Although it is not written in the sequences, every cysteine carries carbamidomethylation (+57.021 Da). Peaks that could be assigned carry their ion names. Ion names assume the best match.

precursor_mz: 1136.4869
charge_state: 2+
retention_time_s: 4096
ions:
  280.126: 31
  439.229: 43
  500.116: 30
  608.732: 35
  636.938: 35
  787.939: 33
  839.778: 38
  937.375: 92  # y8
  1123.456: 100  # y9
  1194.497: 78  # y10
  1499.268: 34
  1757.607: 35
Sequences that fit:
1. IDTDSGFNDLAWTESEDNSR (low)
Observed mass: 2270.959 Da

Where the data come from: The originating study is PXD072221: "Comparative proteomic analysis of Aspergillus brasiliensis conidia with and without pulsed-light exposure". The sample analysed here came from Aspergillus brasiliensis CBS 101740. The enzyme used for digestion was trypsin. Tandem mass spectra were obtained on Q Exactive HF.